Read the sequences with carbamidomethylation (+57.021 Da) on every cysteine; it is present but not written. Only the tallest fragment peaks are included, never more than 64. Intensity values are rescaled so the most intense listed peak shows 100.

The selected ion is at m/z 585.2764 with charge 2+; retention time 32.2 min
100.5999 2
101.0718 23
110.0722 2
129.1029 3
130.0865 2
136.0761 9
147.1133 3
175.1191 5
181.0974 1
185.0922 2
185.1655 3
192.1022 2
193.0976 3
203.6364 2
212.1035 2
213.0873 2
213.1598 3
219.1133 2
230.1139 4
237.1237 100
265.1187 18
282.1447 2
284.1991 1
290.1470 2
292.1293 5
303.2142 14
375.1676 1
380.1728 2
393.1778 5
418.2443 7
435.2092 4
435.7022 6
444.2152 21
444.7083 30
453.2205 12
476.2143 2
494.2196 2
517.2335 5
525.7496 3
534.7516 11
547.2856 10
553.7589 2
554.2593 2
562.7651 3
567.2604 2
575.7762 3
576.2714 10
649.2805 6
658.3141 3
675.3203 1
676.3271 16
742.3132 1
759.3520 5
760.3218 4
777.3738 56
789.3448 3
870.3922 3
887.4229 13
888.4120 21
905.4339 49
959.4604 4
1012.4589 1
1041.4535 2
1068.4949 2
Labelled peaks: 147.11: y1 +K | 303.21: y2 +R | 418.24: y3 +D | 547.29: y4 +E | 676.33: y5 +E | 777.37: y6 +T | 905.43: y7 +Q | 453.22: y7 2+ | 1068.49: y8 +Y | 534.75: y8 2+ | 265.12: b2 +TY | 393.18: b3 +Q | 129.10: y1-H2O | 130.09: y1-NH3 | 658.31: y5-H2O | 887.42: y7-H2O | 888.41: y7-NH3 | 444.22: y7-H2O 2+ | 444.71: y7-NH3 2+ | 525.75: y8-H2O 2+ | 375.17: b3-H2O | 476.21: b4-H2O | 237.12: a2 | 576.27: precursor-H2O 2+ | 212.10: int(QT-H2O) | 230.11: int(QT) | 292.13: int(YQ) | 101.07: immonium Q | 136.08: immonium Y
Sequence: TYQTEEDRK - 99%
Elemental formula: C48H76N14O20
Calculated mass: 1168.5360 Da
Precursor error: +1.9 ppm
Share of listed intensity explained: 82%
Precursor neutral mass: 1168.538 Da
Specificity: one end was not made by the enzyme
Stretches of unproven order: none

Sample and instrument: The sample was prepared from Homo sapiens. Sample conditions: run type: pooled QC; method: Q Exactive HF-X, label-free data-dependent acquisition, unfractionated. The peptides come from proteins digested with trypsin. Which fragmentation method? HCD.